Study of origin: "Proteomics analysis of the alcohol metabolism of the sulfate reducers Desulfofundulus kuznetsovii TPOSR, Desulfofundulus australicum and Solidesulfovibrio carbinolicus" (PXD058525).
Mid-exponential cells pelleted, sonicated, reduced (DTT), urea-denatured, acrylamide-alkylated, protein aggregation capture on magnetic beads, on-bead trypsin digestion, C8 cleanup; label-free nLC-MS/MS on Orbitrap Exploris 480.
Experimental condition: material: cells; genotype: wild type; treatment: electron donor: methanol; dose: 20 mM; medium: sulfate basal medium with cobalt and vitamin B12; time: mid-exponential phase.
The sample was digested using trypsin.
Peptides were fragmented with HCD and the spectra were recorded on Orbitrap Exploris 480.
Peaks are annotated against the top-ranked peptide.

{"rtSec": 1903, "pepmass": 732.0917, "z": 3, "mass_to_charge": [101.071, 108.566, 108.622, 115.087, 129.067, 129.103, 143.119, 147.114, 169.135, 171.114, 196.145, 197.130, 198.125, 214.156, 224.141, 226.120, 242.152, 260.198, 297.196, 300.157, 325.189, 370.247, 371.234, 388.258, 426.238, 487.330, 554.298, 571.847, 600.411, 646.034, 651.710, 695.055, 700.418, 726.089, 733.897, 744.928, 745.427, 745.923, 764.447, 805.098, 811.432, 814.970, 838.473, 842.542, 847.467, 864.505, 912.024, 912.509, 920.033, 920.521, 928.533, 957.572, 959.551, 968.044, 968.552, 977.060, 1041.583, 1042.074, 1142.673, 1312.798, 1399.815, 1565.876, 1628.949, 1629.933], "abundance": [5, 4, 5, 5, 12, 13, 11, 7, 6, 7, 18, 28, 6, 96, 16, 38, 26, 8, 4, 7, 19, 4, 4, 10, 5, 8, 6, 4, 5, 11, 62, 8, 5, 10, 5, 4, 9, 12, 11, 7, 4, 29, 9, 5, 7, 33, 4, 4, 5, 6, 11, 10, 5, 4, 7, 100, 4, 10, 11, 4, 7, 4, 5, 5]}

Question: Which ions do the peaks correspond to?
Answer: y19++ = 977.060 | a2+ = 214.156 | y19+++ = 651.710 | PQ internal = 226.120 | y17++ = 864.505 | y16++ = 814.970 | b2+ = 242.152 | PQV internal = 325.189 | b2-H2O+ = 224.141 | y1-H2O+ = 129.103 | GA internal = 129.067 | y10+ = 1142.673 | y18++ = 928.533 | y15++ = 764.447 | GL-CO internal = 143.119 | y8+ = 957.572 | y3+ = 388.258 | p-H2O+++ = 726.089 | y4+ = 487.330 | y2+ = 260.198 | y1+ = 147.114 | GL internal = 171.114 | y19-NH3++ = 968.552 | y13+ = 1399.815 | PQVTGA internal = 554.298 | PQ-CO internal = 198.125 | PQVT internal = 426.238 | y18-NH3++ = 920.033 | y5+ = 600.411 | a1+ = 101.071 | y7+ = 842.542 | y13++ = 700.418 | y16+ = 1628.949 | y12+ = 1312.798 | y3-H2O+ = 370.247 | y3-NH3+ = 371.234 | y10++ = 571.847 | b19++ = 968.044

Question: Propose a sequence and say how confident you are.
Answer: QIPQVTGASGLGKDELLVQIK [0.99]